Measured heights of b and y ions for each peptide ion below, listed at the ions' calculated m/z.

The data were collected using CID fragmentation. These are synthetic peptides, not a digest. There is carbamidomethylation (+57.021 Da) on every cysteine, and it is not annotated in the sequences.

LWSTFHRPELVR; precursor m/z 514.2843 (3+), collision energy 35
175.119 2 y(1)
194.139 1 y(3)^2
274.187 1 y(2)
300.171 8 b(2)
307.187 1 y(5)^2
385.238 2 y(6)^2
387.203 1 b(3)
387.271 1 y(3)
453.767 4 y(7)^2
464.743 3 b(7)^2
488.250 1 b(4)
516.314 1 y(4)
527.301 3 y(8)^2
577.791 8 b(9)^2
577.825 8 y(9)^2
613.367 3 y(5)
621.341 100 y(10)^2
634.333 1 b(10)^2
635.319 1 b(5)
683.867 1 b(11)^2
714.381 9 y(11)^2
769.468 1 y(6)
772.378 1 b(6)
906.527 1 y(7)
928.479 1 b(7)
1154.574 1 b(9)
1154.643 1 y(9)

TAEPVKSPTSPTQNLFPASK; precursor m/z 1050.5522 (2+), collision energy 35
302.135 1 b(3)
305.182 1 y(3)
399.187 2 b(4)
402.235 42 y(4)
498.256 10 b(5)
548.288 1 b(11)^2
549.303 12 y(5)
551.798 1 y(10)^2
595.314 1 y(11)^2
626.351 8 b(6)
662.387 4 y(6)
694.364 3 y(13)^2
713.383 22 b(7)
719.862 1 b(14)^2
737.880 1 y(14)^2
776.404 11 b(15)^2
776.430 11 y(7)
801.928 23 y(15)^2
810.436 2 b(8)
849.938 1 b(16)^2
851.462 1 y(16)^2
898.465 3 b(17)^2
899.989 100 y(17)^2
904.489 4 y(8)
911.483 7 b(9)
933.983 2 b(18)^2
964.510 11 y(18)^2
977.499 3 b(19)^2
998.515 9 b(10)
1005.536 4 y(9)
1095.568 1 b(11)
1102.589 27 y(10)
1189.621 11 y(11)
1196.616 1 b(12)
1290.669 5 y(12)
1324.674 4 b(13)
1387.722 81 y(13)
1438.717 4 b(14)
1474.754 70 y(14)
1551.801 11 b(15)
1602.849 9 y(15)
1698.870 38 b(16)
1701.917 3 y(16)
1795.922 1 b(17)
1798.970 2 y(17)
1866.960 1 b(18)
1928.012 1 y(18)
1953.992 1 b(19)

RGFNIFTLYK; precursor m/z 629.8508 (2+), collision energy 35
214.130 1 b(2)
294.666 1 b(5)^2
310.176 34 y(2)
336.192 1 y(5)^2
361.198 1 b(3)
368.200 3 b(6)^2
392.734 1 y(6)^2
418.724 9 b(7)^2
423.260 11 y(3)
449.755 1 y(7)^2
475.241 6 b(4)
475.266 6 b(8)^2
524.308 11 y(4)
556.798 1 b(9)^2
588.325 19 b(5)
671.376 8 y(5)
735.394 19 b(6)
784.460 4 y(6)
836.441 31 b(7)
898.503 1 y(7)
949.525 100 b(8)
1045.572 1 y(8)
1102.593 5 y(9)
1112.589 54 b(9)

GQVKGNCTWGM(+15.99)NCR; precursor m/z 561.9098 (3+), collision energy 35
168.078 1 y(2)^2
175.119 4 y(1)
186.087 5 b(2)
285.156 4 b(3)
292.661 1 b(6)^2
298.618 3 y(4)^2
327.128 16 y(5)^2
335.150 4 y(2)
372.677 5 b(7)^2
413.251 5 b(4)
420.168 53 y(6)^2
423.200 18 b(8)^2
449.193 13 y(3)
470.272 4 b(5)
470.692 11 y(7)^2
516.240 31 b(9)^2
544.751 19 b(10)^2
550.707 10 y(8)^2
584.315 3 b(6)
596.228 10 y(4)
607.729 1 y(9)^2
618.268 7 b(11)^2
636.239 6 y(10)^2
653.249 100 y(5)
675.290 4 b(12)^2
700.287 17 y(11)^2
744.346 13 b(7)
749.821 27 y(12)^2
755.305 4 b(13)^2
839.329 55 y(6)
845.393 29 b(8)
940.376 4 y(7)
1031.473 5 b(9)
1088.494 1 b(10)
1271.471 1 y(10)

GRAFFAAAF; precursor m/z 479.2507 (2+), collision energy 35
166.086 32 y(1)
214.130 1 b(2)
237.123 18 y(2)
285.167 1 b(3)
290.156 1 b(5)^2
308.160 3 y(3)
325.674 1 b(6)^2
361.193 11 b(7)^2
379.198 2 y(4)
396.711 100 b(8)^2
432.235 2 b(4)
526.266 1 y(5)
579.304 4 b(5)
650.341 9 b(6)
673.334 1 y(6)
721.378 31 b(7)
744.372 1 y(7)
792.415 69 b(8)
900.473 1 y(8)